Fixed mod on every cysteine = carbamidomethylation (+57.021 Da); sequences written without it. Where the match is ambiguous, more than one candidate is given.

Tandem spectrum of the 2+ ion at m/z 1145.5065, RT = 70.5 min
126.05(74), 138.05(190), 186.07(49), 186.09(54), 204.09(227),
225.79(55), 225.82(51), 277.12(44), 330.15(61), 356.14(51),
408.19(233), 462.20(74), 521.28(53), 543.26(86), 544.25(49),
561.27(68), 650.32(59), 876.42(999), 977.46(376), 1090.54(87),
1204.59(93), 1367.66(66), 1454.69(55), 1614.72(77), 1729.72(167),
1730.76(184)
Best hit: EFANVDCSYNLTPEELCTK
Chance of being right: 99%
Next best: none
Share of listed intensity explained: 77%
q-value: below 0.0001
Source protein: D-3-phosphoglycerate dehydrogenase (LOC101246616, A0A3Q7FRB5)
Location: 77-95
Measured neutral mass: 2288.998 Da
Residues the ladder does not order: E1-F2, A3-N4, P13-E14, C17-K19
Assignments:
mz,ion
408.19,y3
521.28,y4
650.32,y5
876.42,y7
977.46,y8
1090.54,y9
1204.59,y10
1367.66,y11
1454.69,y12
1614.72,y13
1729.72,y14
277.12,b2
462.20,b4
561.27,b5
330.15,b3-18
543.26,b5-18
544.25,b5-17
186.09,internal-AN
356.14,internal-PEE

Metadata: Sample source (organism): Solanum lycopersicum. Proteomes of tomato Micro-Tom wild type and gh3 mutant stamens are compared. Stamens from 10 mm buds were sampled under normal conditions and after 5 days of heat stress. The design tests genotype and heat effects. Proteins were cut into peptides with trypsin. Data acquired on Q Exactive.